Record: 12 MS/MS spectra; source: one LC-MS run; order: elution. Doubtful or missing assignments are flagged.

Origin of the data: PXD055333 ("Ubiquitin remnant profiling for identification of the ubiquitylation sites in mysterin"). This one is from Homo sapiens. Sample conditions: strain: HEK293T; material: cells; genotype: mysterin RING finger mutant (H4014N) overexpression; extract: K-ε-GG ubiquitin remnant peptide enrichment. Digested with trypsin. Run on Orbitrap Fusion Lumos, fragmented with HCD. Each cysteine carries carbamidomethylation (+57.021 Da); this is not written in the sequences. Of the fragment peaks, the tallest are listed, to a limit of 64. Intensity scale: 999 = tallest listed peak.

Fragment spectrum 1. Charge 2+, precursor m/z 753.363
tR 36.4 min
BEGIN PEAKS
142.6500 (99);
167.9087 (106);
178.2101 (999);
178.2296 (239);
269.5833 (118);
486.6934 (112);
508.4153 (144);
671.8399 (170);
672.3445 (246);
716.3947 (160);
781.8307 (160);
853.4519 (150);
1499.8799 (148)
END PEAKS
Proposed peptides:
  YSCK[GG]HEEVIAR (high, 90%)
Theoretical neutral mass: 1504.7093 Da; Bond coverage: 3 of 10
Peak annotations: y6 = 716.3947; y7 = 853.4519; y10++ = 671.8399; y10++ M+1 = 672.3445

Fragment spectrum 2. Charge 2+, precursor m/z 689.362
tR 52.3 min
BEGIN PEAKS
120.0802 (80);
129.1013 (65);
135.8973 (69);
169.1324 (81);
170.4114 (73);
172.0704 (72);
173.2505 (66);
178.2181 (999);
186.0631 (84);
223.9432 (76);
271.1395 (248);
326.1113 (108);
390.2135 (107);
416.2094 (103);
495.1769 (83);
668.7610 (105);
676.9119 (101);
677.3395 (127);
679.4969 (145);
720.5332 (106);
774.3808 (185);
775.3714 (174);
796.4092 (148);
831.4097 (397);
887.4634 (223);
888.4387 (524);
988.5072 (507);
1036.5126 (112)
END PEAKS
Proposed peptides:
  FK[GG]TITTAYYR (high, 90%)
Theoretical neutral mass: 1376.7088 Da; Bond coverage: 3 of 9
Peak annotations: y6 = 774.3808; y7 = 887.4634; y8 = 988.5072; b2 = 390.2135; Imm-F = 120.0802

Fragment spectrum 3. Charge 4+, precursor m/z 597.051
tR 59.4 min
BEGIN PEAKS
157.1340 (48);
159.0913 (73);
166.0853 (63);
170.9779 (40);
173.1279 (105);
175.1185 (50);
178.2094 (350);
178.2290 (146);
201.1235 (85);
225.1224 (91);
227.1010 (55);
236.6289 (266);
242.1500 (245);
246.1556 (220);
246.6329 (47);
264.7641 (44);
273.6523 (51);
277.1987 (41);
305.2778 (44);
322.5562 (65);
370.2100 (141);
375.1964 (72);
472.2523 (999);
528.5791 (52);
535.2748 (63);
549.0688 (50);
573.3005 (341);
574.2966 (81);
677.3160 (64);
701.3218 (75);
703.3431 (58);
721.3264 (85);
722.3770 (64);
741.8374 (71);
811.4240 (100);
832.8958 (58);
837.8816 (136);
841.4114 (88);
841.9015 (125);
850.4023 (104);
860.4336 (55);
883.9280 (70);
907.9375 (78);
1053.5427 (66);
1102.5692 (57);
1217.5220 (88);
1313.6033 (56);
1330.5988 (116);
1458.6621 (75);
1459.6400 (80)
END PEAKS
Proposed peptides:
  IQQIEK[GG]DRGEWDSLTPEAR (high, 90%)
Theoretical neutral mass: 2384.1721 Da; Bond coverage: 8 of 18
Peak annotations: y1 = 175.1185; y2 = 246.1556; y3 = 375.1964; y4 = 472.2523; y4++ = 236.6289; y5 = 573.3005; b2 = 242.1500; b3 = 370.2100; b13++ = 850.4023; b2-NH3 = 225.1224; b13-NH3++ = 841.9015; int. SL-CO = 173.1279; int. SL = 201.1235; int. PE = 227.1010; Imm-W = 159.0913

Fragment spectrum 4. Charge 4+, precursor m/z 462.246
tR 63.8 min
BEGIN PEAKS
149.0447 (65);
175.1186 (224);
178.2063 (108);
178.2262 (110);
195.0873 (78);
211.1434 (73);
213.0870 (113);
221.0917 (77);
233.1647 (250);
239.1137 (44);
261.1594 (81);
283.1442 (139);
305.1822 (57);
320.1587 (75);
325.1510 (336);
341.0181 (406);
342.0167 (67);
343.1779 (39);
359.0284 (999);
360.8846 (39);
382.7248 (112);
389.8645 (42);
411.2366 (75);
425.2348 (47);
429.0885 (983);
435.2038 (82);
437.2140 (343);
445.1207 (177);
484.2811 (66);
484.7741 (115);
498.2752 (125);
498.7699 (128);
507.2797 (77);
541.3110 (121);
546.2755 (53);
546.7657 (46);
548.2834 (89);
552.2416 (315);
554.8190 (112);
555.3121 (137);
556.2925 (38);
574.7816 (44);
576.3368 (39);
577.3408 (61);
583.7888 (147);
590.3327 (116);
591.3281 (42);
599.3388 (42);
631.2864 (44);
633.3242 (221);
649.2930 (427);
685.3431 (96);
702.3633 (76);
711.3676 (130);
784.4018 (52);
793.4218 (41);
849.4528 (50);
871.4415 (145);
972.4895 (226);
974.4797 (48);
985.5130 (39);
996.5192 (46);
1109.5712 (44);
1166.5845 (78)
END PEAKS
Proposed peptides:
  QEK[GG]RPLFLAPDFDR (high, 90%)
Theoretical neutral mass: 1844.9533 Da; Bond coverage: 5 of 13
Peak annotations: y1 = 175.1186; y3 = 437.2140; y4 = 552.2416; y5 = 649.2930; y5++ = 325.1510; b7++ = 507.2797; b9++ = 599.3388; y5-H2O = 631.2864; b6-NH3 = 849.4528; b6-NH3++ = 425.2348; b7-NH3 = 996.5192; b7-H2O++ = 498.2752; b7-NH3++ = 498.7699; b8-H2O++ = 554.8190; b8-NH3++ = 555.3121; b9-H2O++ = 590.3327

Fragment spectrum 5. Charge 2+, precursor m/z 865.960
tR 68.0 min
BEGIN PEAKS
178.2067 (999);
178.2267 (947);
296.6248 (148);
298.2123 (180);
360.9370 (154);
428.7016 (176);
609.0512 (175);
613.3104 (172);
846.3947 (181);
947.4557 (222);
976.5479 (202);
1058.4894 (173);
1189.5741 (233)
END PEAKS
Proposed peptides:
  LAILMK[GG]TAEENLDR (high, 90%)
Theoretical neutral mass: 1729.9033 Da; Bond coverage: 4 of 13
Peak annotations: y7 = 846.3947; y8 = 947.4557; y9 = 1189.5741; b3 = 298.2123

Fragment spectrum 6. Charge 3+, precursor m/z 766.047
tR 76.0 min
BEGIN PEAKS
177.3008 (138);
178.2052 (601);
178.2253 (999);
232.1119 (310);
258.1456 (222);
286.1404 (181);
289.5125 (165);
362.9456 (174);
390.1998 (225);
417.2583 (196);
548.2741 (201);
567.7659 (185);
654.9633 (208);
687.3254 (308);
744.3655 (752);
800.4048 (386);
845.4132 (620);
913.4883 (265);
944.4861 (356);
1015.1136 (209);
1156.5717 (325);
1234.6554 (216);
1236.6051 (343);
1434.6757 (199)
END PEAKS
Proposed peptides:
  RMEAQALLQDYISTQSAK[GG]E (high, 90%)
Theoretical neutral mass: 2295.1165 Da; Bond coverage: 6 of 18
Peak annotations: y2 = 390.1998; y4 = 548.2741; b6 = 687.3254; b7 = 800.4048; b8 = 913.4883; b10 = 1156.5717

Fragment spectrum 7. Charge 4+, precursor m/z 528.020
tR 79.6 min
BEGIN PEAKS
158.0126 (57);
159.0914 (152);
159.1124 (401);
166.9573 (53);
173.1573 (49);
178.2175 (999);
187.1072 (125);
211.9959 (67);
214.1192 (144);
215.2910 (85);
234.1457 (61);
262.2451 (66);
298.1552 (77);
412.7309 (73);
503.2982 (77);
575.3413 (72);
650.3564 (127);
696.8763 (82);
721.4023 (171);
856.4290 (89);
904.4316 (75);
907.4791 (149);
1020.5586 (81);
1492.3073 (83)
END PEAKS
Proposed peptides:
  SVVNMEWDKIWAFNK[GG]K (high, 90%)
Theoretical neutral mass: 2108.0513 Da; Bond coverage: 6 of 15
Peak annotations: y3 = 503.2982; y4 = 650.3564; y5 = 721.4023; y6 = 907.4791; y7 = 1020.5586; b2 = 187.1072; a2 = 159.1124; Imm-W = 159.0914

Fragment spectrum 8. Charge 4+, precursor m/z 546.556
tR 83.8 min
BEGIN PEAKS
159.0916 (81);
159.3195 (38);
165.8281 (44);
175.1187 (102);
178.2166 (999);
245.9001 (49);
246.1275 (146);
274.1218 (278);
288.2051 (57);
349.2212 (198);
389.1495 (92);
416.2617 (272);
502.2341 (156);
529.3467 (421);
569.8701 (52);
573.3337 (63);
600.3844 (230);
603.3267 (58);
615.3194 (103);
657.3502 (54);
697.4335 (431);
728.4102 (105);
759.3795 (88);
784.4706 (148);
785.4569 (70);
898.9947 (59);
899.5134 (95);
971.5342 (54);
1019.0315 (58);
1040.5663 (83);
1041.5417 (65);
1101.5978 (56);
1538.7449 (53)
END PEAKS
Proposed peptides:
  ICLDILKDK[GG]WSPALQIR (moderate, 80%)
  ICLDILK[GG]DKWSPALQIR (very low, 20%)
Too few site-determining ions to place the modification firmly.
Peak annotations under the best match: y1 = 175.1187; y2 = 288.2051; y3 = 416.2617; y4 = 529.3467; y5 = 600.3844; y6 = 697.4335; y6++ = 349.2212; y7 = 784.4706; y14++ = 898.9947; b2 = 274.1218; b4 = 502.2341; b5 = 615.3194; b6 = 728.4102; b8 = 971.5342; a2 = 246.1275; int. CLD = 389.1495; Imm-W = 159.0916

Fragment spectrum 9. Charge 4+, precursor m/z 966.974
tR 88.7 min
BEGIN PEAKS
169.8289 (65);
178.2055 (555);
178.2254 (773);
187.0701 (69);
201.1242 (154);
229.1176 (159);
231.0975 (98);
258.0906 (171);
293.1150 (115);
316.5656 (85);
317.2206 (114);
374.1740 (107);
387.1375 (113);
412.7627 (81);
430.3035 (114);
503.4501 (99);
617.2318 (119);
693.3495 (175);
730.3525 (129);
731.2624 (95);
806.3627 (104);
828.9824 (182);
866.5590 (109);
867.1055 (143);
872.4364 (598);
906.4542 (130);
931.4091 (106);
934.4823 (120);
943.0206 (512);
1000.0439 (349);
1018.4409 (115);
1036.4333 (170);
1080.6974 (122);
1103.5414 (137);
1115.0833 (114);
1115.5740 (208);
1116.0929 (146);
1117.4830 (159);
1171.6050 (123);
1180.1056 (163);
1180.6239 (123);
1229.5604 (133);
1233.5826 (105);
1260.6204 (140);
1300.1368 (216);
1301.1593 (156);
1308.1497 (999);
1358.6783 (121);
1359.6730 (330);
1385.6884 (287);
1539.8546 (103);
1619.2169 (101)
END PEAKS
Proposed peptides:
  EVYEGEVTELTPCETENPMGGYGK[GG]TISHVIIGLK (high, 90%)
Theoretical neutral mass: 3863.8598 Da; Bond coverage: 14 of 33
Peak annotations: y3 = 317.2206; y4 = 430.3035; y8 = 866.5590; y10 = 1080.6974; y15++ = 828.9824; y17++ = 943.0206; y18++ = 1000.0439; y20++ = 1115.0833; y23++ = 1308.1497; y23+++ = 872.4364; y24++ = 1358.6783; y30+++ = 1115.5740; b2 = 229.1176; b7 = 806.3627; b9 = 1036.4333; b3-H2O = 374.1740; b9-H2O = 1018.4409; a2 = 201.1242; int. EG = 187.0701; int. TE = 231.0975; int. PC = 258.0906; int. YE = 293.1150

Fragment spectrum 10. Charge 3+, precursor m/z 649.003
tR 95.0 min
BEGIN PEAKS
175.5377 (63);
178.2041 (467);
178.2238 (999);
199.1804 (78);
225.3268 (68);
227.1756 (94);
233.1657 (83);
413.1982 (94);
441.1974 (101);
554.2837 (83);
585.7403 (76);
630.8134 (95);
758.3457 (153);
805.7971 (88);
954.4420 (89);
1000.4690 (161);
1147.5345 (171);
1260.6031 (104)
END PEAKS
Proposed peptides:
  ETDLLILFK[GG]DDYFAK (moderate, 80%)
  ETDLLILFKDDYFAK[GG] (very low, 10%)
Too few site-determining ions to place the modification firmly.
Peak annotations under the best match: y7 = 1000.4690; y8 = 1147.5345; y9++ = 630.8134; b4-H2O = 441.1974; b5-H2O = 554.2837

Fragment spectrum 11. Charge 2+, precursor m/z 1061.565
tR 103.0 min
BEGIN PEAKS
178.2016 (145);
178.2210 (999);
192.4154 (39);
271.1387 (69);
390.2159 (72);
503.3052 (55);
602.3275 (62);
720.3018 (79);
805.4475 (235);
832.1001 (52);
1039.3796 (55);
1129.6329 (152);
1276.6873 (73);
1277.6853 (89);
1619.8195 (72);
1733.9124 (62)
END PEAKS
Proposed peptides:
  FK[GG]LDLDFPNLPYLLDGK (high, 90%)
Theoretical neutral mass: 2121.1146 Da; Bond coverage: 5 of 16
Peak annotations: y7 = 805.4475; y10 = 1129.6329; y11 = 1276.6873; y14 = 1619.8195; b2 = 390.2159; b3 = 503.3052; y11 M+1 = 1277.6853

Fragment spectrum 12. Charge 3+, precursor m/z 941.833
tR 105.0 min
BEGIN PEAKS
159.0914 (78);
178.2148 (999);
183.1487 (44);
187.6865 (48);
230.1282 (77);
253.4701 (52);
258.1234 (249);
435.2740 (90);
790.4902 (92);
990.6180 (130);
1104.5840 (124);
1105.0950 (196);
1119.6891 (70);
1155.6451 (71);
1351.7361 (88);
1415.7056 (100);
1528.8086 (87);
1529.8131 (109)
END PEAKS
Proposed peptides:
  WAVTGTPIQNNLLDM[Oxidation]YSLLK[GG]FLR (high, 90%)
Theoretical neutral mass: 2822.4789 Da; Bond coverage: 6 of 22
Peak annotations: y3 = 435.2740; y5 = 790.4902; y7 = 990.6180; y11 = 1528.8086; y17++ = 1104.5840; b2 = 258.1234; y10-CH4SO = 1351.7361; a2 = 230.1282; Imm-W = 159.0914; y17++ M+1 = 1105.0950; y11 M+1 = 1529.8131